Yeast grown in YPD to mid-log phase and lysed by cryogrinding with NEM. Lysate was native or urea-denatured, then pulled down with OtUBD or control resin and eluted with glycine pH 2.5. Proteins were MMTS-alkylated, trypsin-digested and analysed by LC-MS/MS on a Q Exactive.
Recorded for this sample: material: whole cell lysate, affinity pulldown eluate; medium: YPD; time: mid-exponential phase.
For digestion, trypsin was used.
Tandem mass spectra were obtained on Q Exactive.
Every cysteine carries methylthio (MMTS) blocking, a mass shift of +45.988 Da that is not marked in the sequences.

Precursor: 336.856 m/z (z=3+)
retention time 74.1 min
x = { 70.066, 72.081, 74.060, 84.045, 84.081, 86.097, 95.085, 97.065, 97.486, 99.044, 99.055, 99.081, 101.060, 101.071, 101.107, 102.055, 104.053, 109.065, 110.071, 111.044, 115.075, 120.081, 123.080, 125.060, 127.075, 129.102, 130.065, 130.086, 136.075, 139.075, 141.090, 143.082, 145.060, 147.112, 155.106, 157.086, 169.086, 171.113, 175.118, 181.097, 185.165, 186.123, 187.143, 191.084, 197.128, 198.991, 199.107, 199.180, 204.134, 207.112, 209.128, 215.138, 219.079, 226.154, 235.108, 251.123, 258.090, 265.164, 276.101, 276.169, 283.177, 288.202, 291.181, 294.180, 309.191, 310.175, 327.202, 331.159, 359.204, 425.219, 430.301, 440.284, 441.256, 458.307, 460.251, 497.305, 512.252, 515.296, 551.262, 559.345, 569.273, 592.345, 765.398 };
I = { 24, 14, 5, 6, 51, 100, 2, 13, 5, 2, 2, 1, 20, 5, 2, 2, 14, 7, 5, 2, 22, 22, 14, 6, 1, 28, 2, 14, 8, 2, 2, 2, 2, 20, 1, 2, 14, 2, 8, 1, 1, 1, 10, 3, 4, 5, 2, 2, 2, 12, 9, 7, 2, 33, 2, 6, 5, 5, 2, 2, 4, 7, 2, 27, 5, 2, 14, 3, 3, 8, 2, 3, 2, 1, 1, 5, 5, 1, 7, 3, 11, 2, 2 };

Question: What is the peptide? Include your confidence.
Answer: {"KPTLGSMFK": "99%"}

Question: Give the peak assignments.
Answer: {"147.112": "y1 +K", "74.060": "y1++", "294.180": "y2 +F", "425.219": "y3 +M", "512.252": "y4 +S", "569.273": "y5 +G", "226.154": "b2 +KP", "327.202": "b3 +T", "440.284": "b4 +L", "497.305": "b5 +G", "129.102": "y1-H2O", "130.086": "y1-NH3", "276.169": "y2-H2O", "551.262": "y5-H2O", "765.398": "y7-H2O", "209.128": "b2-NH3", "309.191": "b3-H2O", "310.175": "b3-NH3", "101.107": "a1", "145.060": "GS internal", "171.113": "LG internal", "181.097": "PT-H2O internal", "187.143": "TL-CO internal", "191.084": "SM-CO internal", "197.128": "TL-H2O internal", "199.107": "PT internal", "215.138": "TL internal", "219.079": "SM internal", "258.090": "GSM-H2O internal", "276.101": "GSM internal", "70.066": "imm. P", "84.081": "imm. K-NH3", "86.097": "imm. L/I", "104.053": "imm. M", "120.081": "imm. F"}

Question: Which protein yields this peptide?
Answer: Myosin-2 (MYO2, P19524), residues 640 to 648; the same sequence is also encoded elsewhere (other genes: 1).

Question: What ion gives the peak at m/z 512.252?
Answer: Assignment for m/z 512.252: y4, i.e. the last 4 residues (SMFK), charge 1+.

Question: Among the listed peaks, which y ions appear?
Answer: y1, y2, y3, y4 and y5.

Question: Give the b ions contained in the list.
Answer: b2, b3, b4 and b5.